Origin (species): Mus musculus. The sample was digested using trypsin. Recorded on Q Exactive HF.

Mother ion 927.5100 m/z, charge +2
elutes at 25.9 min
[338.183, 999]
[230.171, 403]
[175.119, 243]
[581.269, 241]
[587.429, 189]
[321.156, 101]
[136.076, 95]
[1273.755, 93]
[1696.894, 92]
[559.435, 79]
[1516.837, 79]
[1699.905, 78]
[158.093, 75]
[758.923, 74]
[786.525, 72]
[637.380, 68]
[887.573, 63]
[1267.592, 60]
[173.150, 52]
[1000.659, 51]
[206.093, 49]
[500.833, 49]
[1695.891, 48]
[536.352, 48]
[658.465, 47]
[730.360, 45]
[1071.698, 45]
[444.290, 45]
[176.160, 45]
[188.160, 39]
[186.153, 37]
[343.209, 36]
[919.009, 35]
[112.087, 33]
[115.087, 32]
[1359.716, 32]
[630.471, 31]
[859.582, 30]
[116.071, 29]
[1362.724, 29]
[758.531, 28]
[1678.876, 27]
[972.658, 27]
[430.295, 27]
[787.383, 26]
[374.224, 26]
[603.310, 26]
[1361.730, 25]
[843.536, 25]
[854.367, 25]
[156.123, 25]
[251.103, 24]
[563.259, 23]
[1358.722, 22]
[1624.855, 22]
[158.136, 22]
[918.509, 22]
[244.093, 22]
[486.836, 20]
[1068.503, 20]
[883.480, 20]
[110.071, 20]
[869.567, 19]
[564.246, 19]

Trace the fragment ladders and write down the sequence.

For the precursor at m/z 927.5100 in charge state 2+, the neutral mass is 1853.005 Da.

y series, read from the C-terminus, beginning at water plus a proton (19.018):
y1 175.119: +156.101 = R
y2 338.183: +163.064 = Y
y4 581.269: +243.086 = possibly D + Q, or E + N, or G + W
y? 854.367: +273.098 = possibly C(+57.02) + L/I, or S + W
y? 1068.503: +214.136 = possibly L/I + T
y? 1267.592: +199.089 = possibly A + Q
Difference between MH+ and the last y ion: 586.42 = K(+229.16) with the terminal +229.16

b series read N-terminus first; origin at a proton (1.007):
b1 587.429: +586.422 = K(+229.16) with the terminal +229.16
b2 658.465: +71.036 = A
b3 786.525: +128.060 = Q
b4 887.573: +101.048 = T
b5 1000.659: +113.086 = L/I
b6 1071.698: +71.039 = A
b8 1273.755: +202.057 = possibly D + S
b10 1516.837: +243.082 = possibly D + Q, or E + N, or G + W
Delta mass, final b ion to full peptide (MH+ minus water): 319.17 = possibly R + Y

The steps fix [TMT6plex]-K[TMT6plex]AQTLA[202.057 Da][243.082 Da]YR, where a mass stands for residues that they leave open. Leu and Ile weigh the same, so both are written L.

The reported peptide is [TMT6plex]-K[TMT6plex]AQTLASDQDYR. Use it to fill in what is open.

The gap of 202.057 is SD, calculated 202.059.
The gap of 243.082 is QD, calculated 243.086.
Its calculated mass is 1853.005 Da, and the precursor gives 1853.005.

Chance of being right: 99%
Matched peaks: 112.09 [Imm-R-NH3]; 136.08 [Imm-Y]; 158.09 [y1-NH3]; 175.12 [y1]; 230.17 [whole tag]; 244.09 [internal DQ]; 321.16 [y2-NH3]; 338.18 [y2]; 536.35 [b6²⁺]; 559.44 [a1]; 563.26 [y4-H2O]; 564.25 [y4-NH3]; 581.27 [y4]; 587.43 [b1]; 630.47 [a2]; 637.38 [b8²⁺]; 658.47 [b2]; 758.53 [a3]; 758.92 [b10²⁺]; 786.53 [b3]; 854.37 [y7]; 859.58 [a4]; 869.57 [b4-H2O]; 887.57 [b4]; 918.51 [prec-H2O²⁺]; 919.01 [prec-H2O²⁺ isotope]; 972.66 [a5]; 1000.66 [b5]; 1068.50 [y9]; 1071.70 [b6]; 1267.59 [y11]; 1273.76 [b8]; 1516.84 [b10]